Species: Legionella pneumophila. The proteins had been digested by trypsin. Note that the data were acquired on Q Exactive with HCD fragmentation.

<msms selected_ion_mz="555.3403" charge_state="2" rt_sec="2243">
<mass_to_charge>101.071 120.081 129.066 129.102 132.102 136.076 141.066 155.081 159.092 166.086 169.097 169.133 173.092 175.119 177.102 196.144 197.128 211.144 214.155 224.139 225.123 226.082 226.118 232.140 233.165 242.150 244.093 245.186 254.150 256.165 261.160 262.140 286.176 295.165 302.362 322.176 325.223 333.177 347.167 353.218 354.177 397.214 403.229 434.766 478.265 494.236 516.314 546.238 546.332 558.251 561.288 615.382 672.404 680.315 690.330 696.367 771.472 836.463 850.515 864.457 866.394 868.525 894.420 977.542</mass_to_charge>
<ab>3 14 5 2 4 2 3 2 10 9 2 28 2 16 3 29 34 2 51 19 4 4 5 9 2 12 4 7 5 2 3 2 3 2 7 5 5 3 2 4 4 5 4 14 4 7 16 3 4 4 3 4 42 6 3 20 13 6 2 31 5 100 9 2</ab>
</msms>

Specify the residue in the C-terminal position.
Residue: arginine (R).

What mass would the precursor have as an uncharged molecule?
1108.666 Da, from (m/z − 1.00728) × 2.

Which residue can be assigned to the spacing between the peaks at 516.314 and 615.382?
The gap equals 99.068 and corresponds to valine (V), which has a residue mass of 99.068.

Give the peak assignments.
175.12 = y1, 403.23 = y3, 516.31 = y4, 615.38 = y5, 672.40 = y6, 771.47 = y7, 868.53 = y8, 434.77 = y8^2, 242.15 = b2, 850.52 = y8-18, 224.14 = b2-18, 225.12 = b2-17, 322.18 = b3-17, 478.27 = b5-17, 101.07 = a1, 214.16 = a2, 546.33 = parent-18^2, 169.13 = internal PV-28, 197.13 = internal PV, 211.14 = internal LP, 254.15 = internal PVG, 256.17 = internal VGV, 353.22 = internal PVGV

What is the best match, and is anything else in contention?
QLPVGVLLDR
How sure: high, 99%

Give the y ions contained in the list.
y1, y3, y4, y5, y6, y7 and y8.

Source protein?
Lysosomal dipeptide transporter MFSD1 (C3928_03930, A0A2S6F3D6), residues 67 to 76; it is shared, with other genes numbering 4.

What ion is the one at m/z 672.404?
At m/z 672.404 the ion is y6, which denotes the last 6 residues (GVLLDR), charge 1+.